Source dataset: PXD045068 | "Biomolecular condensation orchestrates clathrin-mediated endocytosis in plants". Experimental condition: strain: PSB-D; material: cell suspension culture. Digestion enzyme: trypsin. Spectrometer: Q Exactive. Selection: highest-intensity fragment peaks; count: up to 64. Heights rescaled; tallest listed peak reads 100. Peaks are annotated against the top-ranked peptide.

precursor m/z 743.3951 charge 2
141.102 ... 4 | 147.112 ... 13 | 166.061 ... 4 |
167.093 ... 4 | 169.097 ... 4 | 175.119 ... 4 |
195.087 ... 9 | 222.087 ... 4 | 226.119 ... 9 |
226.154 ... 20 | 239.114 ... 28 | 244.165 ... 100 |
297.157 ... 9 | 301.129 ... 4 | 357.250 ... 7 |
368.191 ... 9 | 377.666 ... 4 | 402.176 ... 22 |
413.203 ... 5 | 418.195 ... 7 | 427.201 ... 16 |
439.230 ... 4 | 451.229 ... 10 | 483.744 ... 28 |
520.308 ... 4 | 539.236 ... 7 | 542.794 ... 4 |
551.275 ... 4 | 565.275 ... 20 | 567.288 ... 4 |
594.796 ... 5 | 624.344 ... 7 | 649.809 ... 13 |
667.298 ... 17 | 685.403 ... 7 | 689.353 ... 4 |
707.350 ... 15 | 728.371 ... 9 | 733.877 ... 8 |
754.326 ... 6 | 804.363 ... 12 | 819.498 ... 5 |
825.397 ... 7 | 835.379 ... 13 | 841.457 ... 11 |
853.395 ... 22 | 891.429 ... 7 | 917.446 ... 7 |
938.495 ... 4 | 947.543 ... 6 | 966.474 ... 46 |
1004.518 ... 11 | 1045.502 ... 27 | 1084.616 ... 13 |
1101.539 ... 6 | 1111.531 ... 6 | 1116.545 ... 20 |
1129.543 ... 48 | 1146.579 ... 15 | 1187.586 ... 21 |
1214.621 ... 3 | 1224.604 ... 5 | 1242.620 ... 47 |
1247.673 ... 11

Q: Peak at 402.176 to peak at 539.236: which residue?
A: The gap equals 137.060 and corresponds to histidine (H), which has a residue mass of 137.059.

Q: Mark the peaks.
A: 147.112 is y(1); 226.154 is y(2)-H2O; 239.114 is b(2); 244.165 is y(2); 301.129 is internal HY; 357.250 is y(3); 377.666 is b(6)++; 402.176 is b(3); 418.195 is b(7)-H2O++; 427.201 is b(7)++; 483.744 is b(8)++; 520.308 is y(4); 539.236 is b(4); 565.275 is b(9)++; 624.344 is y(10)++; 667.298 is b(5); 754.326 is b(6); 819.498 is y(7); 825.397 is a(7); 835.379 is b(7)-H2O; 853.395 is b(7); 966.474 is b(8); 1084.616 is y(9); 1111.531 is b(9)-H2O; 1129.543 is b(9); 1224.604 is b(10)-H2O; 1242.620 is b(10); 1247.673 is y(10)

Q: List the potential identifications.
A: THYHQSVIYIPK
Probability: 0.99
Other possibilities: none

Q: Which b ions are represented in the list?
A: b2, b3, b4, b5, b6, b7, b8, b9 and b10.

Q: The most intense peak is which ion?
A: The ion y(2) accounts for m/z 244.165: the last 2 residues (PK), charge 1+.

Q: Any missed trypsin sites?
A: None were missed.